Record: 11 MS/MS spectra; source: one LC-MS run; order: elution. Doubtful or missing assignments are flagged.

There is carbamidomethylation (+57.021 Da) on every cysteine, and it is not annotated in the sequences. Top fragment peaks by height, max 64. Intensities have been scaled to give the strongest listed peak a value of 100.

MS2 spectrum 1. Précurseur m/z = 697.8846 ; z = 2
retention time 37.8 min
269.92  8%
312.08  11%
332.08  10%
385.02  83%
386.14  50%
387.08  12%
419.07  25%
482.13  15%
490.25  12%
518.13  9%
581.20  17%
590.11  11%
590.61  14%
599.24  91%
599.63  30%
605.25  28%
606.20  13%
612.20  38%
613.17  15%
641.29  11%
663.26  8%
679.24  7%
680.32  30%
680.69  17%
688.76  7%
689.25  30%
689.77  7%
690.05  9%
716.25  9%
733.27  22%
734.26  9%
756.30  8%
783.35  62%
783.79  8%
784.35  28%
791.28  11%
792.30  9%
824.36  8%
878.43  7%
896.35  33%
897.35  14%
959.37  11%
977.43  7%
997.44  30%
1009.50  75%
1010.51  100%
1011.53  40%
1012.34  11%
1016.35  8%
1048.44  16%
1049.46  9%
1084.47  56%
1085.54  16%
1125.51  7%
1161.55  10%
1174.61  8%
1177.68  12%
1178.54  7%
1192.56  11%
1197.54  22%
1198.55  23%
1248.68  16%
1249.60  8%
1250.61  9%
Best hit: RLN(deam)GELVPEPAAK
Conf.: confident
Mods: deamidation on N3 | Chemical formula: C61H103N17O20 | Theoretical neutral mass: 1393.7565 Da | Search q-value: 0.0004 | Precursor neutral mass: 1393.755 Da
Assigned peaks:
- y6, 612.20
- y8, 824.36
- y10, 1010.51
- y11, 1125.51
- b3, 385.02
- b7, 783.35
- b9, 1009.50
- b11, 1177.68
- b12, 1248.68
- prec-H2O 2+, 688.76
- y6 iso1, 613.17
- y10 iso1, 1011.53
- b11 iso1, 1178.54
- b12 iso1, 1249.60

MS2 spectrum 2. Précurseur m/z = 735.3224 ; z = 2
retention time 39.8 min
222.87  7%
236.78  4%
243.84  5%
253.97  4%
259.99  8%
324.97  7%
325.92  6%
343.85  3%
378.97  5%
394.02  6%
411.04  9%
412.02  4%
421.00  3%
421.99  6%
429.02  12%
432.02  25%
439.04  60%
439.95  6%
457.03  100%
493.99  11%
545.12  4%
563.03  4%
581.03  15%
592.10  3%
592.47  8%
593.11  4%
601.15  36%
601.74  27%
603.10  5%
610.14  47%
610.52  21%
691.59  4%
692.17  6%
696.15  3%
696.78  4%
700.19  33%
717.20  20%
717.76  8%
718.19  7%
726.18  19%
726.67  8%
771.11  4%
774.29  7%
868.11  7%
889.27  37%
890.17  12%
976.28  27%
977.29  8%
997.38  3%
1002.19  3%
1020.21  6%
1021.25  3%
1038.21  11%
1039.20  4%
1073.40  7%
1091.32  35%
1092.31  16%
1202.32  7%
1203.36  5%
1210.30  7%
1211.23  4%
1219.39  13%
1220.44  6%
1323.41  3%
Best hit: SYQDSN(deam)GDGIGDLK
Conf.: confident
Mods: deamidation on N6 | Chemical formula: C60H92N16O27 | Theoretical neutral mass: 1468.6318 Da | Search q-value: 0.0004 | Precursor neutral mass: 1468.630 Da
Assigned peaks:
- y2, 259.99
- y4, 432.02
- y5, 545.12
- y7, 717.20
- y8, 774.29
- y9, 889.27
- y10, 976.28
- y11, 1091.32
- y12, 1219.39
- y12 2+, 610.14
- b3, 378.97
- b4, 493.99
- b5, 581.03
- b6, 696.15
- b8, 868.11
- b10, 1038.21
- b12, 1210.30
- b13, 1323.41
- y7-NH3, 700.19
- y11-H2O, 1073.40
- y12-NH3, 1202.32
- y12-H2O 2+, 601.15
- b5-H2O, 563.03
- b10-H2O, 1020.21
- a2, 222.87
- prec-H2O 2+, 726.18
- y9 iso1, 890.17
- y10 iso1, 977.29
- b10 iso1, 1039.20
- y11 iso1, 1092.31
- y12-NH3 iso1, 1203.36
- b12 iso1, 1211.23
- y12 iso1, 1220.44

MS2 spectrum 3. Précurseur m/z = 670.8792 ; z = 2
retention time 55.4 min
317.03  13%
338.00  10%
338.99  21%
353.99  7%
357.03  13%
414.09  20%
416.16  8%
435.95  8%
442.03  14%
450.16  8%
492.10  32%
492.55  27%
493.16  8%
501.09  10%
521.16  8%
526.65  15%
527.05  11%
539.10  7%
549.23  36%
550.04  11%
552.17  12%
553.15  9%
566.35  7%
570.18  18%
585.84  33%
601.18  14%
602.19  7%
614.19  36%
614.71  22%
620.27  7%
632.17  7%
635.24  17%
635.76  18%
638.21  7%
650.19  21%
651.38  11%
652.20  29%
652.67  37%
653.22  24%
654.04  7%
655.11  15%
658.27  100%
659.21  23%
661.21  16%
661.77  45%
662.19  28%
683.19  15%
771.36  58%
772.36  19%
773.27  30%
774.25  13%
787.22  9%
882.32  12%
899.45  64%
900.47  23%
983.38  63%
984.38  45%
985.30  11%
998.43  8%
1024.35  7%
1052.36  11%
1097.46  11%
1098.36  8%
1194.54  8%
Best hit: IGN(deam)GVQIGGQVGIK
Conf.: fairly confident
Mods: deamidation on N3 | Chemical formula: C58H101N17O19 | Theoretical neutral mass: 1339.7460 Da | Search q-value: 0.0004 | Precursor neutral mass: 1339.744 Da
Assigned peaks:
- y3, 317.03
- y4, 416.16
- y6, 601.18
- y7, 658.27
- y8, 771.36
- y9, 899.45
- y9 2+, 450.16
- y10, 998.43
- y12 2+, 585.84
- y13 2+, 614.19
- b5, 442.03
- b6, 570.18
- b7, 683.19
- b11, 1024.35
- b13, 1194.54
- y9-NH3, 882.32
- b6-H2O, 552.17
- a5, 414.09
- prec-H2O 2+, 661.77
- y6 iso1, 602.19
- y7 iso1, 659.21
- y8 iso1, 772.36
- y9 iso1, 900.47

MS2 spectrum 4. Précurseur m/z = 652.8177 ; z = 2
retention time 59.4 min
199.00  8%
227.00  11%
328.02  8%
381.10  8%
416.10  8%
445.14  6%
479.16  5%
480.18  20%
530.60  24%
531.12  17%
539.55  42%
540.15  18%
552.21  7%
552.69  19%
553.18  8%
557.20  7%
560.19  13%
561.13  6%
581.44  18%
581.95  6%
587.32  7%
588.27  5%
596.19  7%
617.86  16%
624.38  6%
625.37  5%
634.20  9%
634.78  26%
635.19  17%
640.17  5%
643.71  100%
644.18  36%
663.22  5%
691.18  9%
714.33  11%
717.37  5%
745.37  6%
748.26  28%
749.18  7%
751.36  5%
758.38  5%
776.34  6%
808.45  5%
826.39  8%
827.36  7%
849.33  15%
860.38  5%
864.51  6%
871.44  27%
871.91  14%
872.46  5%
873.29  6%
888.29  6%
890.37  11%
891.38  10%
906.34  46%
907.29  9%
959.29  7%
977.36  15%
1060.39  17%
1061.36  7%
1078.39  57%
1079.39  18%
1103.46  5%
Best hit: IITAGTGMDAFAH
Conf.: confident
Mods: none | Chemical formula: C57H89N15O18S | Theoretical neutral mass: 1303.6231 Da | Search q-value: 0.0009 | Precursor neutral mass: 1303.621 Da
Assigned peaks:
- y4, 445.14
- y5, 560.19
- y6, 691.18
- y7, 748.26
- y8, 849.33
- y9, 906.34
- y10, 977.36
- y11, 1078.39
- y11 2+, 539.55
- b6, 557.20
- b8, 745.37
- b9, 860.38
- y9-H2O, 888.29
- y10-H2O, 959.29
- y10-H2O 2+, 480.18
- a8, 717.37
- y2 or b2, 227.00
- y11-H2O or b11-H2O, 1060.39
- prec-H2O 2+, 643.71
- y5 iso1, 561.13
- y7 iso1, 749.18
- y9 iso1, 907.29
- y11 iso1, 1079.39

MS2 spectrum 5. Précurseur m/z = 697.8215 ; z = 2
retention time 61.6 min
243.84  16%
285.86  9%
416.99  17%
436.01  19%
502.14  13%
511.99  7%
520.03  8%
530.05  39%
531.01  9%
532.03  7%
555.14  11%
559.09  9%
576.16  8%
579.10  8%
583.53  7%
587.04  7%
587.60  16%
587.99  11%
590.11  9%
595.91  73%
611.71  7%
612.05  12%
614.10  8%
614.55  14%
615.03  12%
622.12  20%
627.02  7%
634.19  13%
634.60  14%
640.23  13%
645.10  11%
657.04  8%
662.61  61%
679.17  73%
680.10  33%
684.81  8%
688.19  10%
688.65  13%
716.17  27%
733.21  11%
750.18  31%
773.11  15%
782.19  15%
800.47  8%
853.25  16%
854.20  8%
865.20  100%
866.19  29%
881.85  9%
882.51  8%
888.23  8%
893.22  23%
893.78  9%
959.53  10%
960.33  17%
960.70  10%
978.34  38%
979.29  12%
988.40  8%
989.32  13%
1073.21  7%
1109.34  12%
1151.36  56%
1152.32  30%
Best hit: GDIMIDAGN(deam)ANFR
Conf.: confident
Mods: deamidation on N9 | Chemical formula: C58H91N17O21S | Theoretical neutral mass: 1393.6296 Da | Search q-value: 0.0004 | Precursor neutral mass: 1393.628 Da
Assigned peaks:
- y3, 436.01
- y5, 622.12
- y6, 679.17
- y7, 750.18
- y8, 865.20
- y9, 978.34
- y10, 1109.34
- y10 2+, 555.14
- y11 2+, 611.71
- b3, 285.86
- b4, 416.99
- b5, 530.05
- b6, 645.10
- b7, 716.17
- b8, 773.11
- b9, 888.23
- b11, 1073.21
- y7-NH3, 733.21
- y9-H2O, 960.33
- b5-H2O, 511.99
- b6-H2O, 627.02
- a5, 502.14
- prec-H2O 2+, 688.65
- b5 iso1, 531.01
- y6 iso1, 680.10
- y8 iso1, 866.19
- y9 iso1, 979.29

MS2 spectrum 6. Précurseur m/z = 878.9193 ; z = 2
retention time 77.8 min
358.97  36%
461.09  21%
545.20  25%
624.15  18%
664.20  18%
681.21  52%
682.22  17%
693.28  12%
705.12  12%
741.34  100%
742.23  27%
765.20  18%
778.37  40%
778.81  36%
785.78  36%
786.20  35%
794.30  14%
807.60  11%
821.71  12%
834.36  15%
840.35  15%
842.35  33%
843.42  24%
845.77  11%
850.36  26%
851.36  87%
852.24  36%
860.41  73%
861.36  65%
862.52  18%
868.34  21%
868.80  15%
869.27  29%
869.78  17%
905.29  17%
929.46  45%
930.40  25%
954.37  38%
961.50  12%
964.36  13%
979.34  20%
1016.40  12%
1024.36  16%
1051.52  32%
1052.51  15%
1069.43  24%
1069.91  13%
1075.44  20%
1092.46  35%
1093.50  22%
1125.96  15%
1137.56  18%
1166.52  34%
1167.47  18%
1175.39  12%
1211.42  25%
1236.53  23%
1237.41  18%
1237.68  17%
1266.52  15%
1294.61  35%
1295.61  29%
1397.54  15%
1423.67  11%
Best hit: GQFEGADSLGLGYWQK with an M+1 precursor
Conf.: confident
Mods: none | Chemical formula: C80H114N20O25 | Theoretical neutral mass: 1754.8264 Da | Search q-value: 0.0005 | Precursor neutral mass: 1755.824 Da (M+1 peak)
Assigned peaks:
- y3, 461.09
- y4, 624.15
- y5, 681.21
- y6, 794.30
- y7, 851.36
- y8, 964.36
- y9, 1051.52
- y10, 1166.52
- y12, 1294.61
- y13, 1423.67
- y14 2+, 785.78
- b7, 705.12
- b9, 905.29
- b11, 1075.44
- y7-NH3, 834.36
- prec-H2O 2+, 869.27
- y5 iso1, 682.22
- y7 iso1, 852.24
- y9 iso1, 1052.51
- y10 iso1, 1167.47

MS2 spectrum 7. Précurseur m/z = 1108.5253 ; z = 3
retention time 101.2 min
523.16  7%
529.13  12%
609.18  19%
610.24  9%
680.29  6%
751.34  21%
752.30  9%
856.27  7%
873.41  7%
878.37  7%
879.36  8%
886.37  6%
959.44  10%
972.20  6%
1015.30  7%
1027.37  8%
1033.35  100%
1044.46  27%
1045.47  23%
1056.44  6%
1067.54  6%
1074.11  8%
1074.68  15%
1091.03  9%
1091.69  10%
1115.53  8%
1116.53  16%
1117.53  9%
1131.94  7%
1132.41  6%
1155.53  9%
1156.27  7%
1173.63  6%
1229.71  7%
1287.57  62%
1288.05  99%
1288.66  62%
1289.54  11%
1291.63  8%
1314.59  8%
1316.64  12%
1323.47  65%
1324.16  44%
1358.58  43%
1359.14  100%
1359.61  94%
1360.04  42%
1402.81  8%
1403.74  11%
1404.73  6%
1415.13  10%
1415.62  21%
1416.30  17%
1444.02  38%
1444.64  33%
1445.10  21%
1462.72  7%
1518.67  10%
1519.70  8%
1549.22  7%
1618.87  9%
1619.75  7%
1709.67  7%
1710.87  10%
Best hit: LADCSQN(deam)TAEGAELFIVEGDSAGGSAKQARNR
Conf.: doubtful
Competing matches: LADCSQNTAEGAELFIVEGDSAGGSAKQARNR with an M+1 precursor [doubtful]; LADCSQ(deam)NTAEGAELFIVEGDSAGGSAKQARNR [doubtful]
Either deamidation, or the instrument picked a heavier isotope.
Precursor neutral mass: 3322.554 Da
Assigned peaks for the leading candidate:
- y10, 1044.46
- y11, 1115.53
- b30 2+, 1518.67
- b8-H2O, 873.41
- b14-NH3, 1444.64
- b5-H2O or y16-H2O 3+, 529.13
- y26-NH3 2+ or y26-H2O 2+, 1316.64

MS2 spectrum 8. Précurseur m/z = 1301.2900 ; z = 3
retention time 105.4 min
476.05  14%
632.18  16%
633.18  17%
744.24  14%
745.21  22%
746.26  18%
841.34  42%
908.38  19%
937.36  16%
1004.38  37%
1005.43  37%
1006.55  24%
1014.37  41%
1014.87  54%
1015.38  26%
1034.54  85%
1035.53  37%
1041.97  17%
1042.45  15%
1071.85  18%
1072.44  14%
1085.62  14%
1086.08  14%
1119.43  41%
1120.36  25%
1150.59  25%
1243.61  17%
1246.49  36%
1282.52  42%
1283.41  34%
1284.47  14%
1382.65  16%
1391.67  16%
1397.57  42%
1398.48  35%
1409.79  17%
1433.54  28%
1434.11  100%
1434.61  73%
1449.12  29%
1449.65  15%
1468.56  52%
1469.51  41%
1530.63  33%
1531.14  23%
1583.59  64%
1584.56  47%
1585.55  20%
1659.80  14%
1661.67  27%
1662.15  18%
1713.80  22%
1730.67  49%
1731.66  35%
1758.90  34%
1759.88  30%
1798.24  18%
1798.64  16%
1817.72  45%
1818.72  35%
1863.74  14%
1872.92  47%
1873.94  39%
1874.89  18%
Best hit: LLRPVPTGTVPDYSYVDPLSFDADYDYSYDGIMR with an M+1 precursor
Conf.: tentative
Competing matches: LLRPVPTGTVPDYSYVN(deam)PLSFDADYDYSYDGIMR with an M+1 precursor [doubtful]
Precursor neutral mass: 3900.848 Da (M+1 peak)
Assigned peaks for the leading candidate:
- y7, 841.34
- y8, 1004.38
- y9, 1119.43
- y10, 1282.52
- y11, 1397.57
- y12, 1468.56
- y13, 1583.59
- y14, 1730.67
- y15, 1817.72
- y17 2+, 1014.87
- y18 2+, 1071.85
- y21 2+, 1246.49
- y24 2+, 1434.11
- y29 2+, 1661.67
- b10, 1034.54
- b13, 1409.79
- b15, 1659.80
- b16, 1758.90
- b17 2+, 937.36
- b19 2+, 1042.45
- b20 2+, 1086.08
- b26 2+, 1449.12
- b27 2+, 1530.63
- b32 2+, 1798.24
- b33 2+, 1863.74
- b21-H2O 2+, 1150.59
- b23-H2O 2+, 1243.61
- b25-H2O 2+, 1382.65
- b25 2+ or b13-H2O, 1391.67
- b10 iso1, 1035.53
- y9 iso1, 1120.36
- y10 iso1, 1283.41
- y11 iso1, 1398.48
- y12 iso1, 1469.51
- y13 iso1, 1584.56
- y14 iso1, 1731.66
- y15 iso1, 1818.72

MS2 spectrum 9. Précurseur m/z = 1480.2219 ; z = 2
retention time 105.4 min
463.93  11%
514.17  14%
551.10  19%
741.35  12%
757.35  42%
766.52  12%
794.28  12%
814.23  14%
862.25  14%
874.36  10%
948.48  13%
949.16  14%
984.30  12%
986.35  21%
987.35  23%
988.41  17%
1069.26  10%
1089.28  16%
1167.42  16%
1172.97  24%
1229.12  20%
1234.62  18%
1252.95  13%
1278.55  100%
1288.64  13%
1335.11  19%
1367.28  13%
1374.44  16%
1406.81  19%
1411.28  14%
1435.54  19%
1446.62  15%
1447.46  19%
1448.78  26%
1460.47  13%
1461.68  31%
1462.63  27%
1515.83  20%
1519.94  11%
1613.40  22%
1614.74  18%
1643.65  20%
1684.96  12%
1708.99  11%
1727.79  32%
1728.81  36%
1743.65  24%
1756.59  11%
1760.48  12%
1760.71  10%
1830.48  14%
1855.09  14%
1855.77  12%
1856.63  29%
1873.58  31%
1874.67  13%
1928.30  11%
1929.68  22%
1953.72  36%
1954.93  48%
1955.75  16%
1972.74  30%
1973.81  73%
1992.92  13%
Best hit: TADWVLDFGPEGGDGGGEIVATGTPEAIVK with an M+1 precursor
Conf.: fairly confident
Mods: none | Chemical formula: C131H200N32O46 | Theoretical neutral mass: 2957.4294 Da | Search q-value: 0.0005 | Precursor neutral mass: 2958.429 Da (M+1 peak)
Assigned peaks:
- y7, 757.35
- y8, 814.23
- y10, 986.35
- y19, 1727.79
- y20, 1856.63
- y21, 1953.72
- b8, 948.48
- b14, 1460.47
- b18, 1760.48
- b19, 1873.58
- b20, 1972.74
- b9-H2O, 987.35
- b17-H2O or y17, 1613.40
- b9-H2O iso1, 988.41
- y19 iso1, 1728.81
- b19 iso1, 1874.67

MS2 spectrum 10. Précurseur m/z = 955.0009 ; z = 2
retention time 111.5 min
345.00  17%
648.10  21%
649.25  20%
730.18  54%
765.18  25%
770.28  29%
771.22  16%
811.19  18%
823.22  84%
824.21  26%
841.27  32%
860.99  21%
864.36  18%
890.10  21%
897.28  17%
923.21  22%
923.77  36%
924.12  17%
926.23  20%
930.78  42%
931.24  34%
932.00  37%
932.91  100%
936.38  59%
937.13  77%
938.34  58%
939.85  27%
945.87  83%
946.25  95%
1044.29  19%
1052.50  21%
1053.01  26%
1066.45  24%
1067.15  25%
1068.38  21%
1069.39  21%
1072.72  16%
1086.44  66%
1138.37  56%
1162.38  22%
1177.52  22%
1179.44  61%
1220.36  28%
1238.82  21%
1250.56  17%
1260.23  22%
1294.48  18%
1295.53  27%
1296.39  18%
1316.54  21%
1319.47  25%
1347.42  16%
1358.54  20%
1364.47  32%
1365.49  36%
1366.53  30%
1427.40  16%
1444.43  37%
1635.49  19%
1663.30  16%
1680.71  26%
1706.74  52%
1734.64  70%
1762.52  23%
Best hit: NITDVNLAESAMLAGLFK with an M+2 precursor
Conf.: tentative
Competing matches: NITDVN(deam)LAESAMLAGLFK with an M+1 precursor [doubtful]
Either deamidation, or the instrument picked a heavier isotope.
Precursor neutral mass: 1907.987 Da (M+2 peak)
Assigned peaks for the leading candidate:
- y6, 648.10
- y9, 937.13
- y10, 1066.45
- y12, 1250.56
- y13, 1364.47
- b7, 770.28
- b8, 841.27
- b8-H2O, 823.22
- prec-NH3 2+, 945.87
- b7 iso1, 771.22

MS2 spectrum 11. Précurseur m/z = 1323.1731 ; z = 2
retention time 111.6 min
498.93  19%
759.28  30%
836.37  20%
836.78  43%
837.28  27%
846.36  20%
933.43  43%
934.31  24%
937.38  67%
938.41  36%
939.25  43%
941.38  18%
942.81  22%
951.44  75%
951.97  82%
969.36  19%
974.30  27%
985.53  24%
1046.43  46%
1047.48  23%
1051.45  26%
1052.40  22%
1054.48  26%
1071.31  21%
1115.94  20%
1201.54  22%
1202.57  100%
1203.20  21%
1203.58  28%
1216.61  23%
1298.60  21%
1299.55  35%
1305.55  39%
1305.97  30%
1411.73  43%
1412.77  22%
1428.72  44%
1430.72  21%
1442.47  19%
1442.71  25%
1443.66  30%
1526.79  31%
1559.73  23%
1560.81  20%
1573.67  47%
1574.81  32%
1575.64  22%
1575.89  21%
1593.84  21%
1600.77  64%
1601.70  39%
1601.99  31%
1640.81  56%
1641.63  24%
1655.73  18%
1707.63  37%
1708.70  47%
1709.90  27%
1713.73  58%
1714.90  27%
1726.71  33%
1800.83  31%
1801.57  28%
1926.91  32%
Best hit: FPLIEEDQVMGGLYDPDAGLVIPR with an M+1 precursor
Conf.: fairly confident
Mods: none | Chemical formula: C120H186N28O37S | Theoretical neutral mass: 2643.3254 Da | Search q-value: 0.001 | Precursor neutral mass: 2644.332 Da (M+1 peak)
Assigned peaks:
- y9, 937.38
- y14, 1442.71
- y15, 1573.67
- y16 2+, 836.78
- y17, 1800.83
- b9, 1071.31
- b10, 1202.57
- b15, 1707.63
- y16-NH3, 1655.73
- b9-NH3, 1054.48
- b12-H2O, 1298.60
- y9 iso1, 938.41
- y15 iso1, 1574.81
- b15 iso1, 1708.70

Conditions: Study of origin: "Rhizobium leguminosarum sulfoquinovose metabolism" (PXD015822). Source organism: Rhizobium cf. leguminosarum. Sample conditions: material: whole cell lysate; treatment: sulfoquinovose. Proteins were digested with trypsin. Instrument: LTQ Orbitrap Elite (fragmentation by CID). Low-resolution MS/MS; allow 0.5 m/z on fragment masses.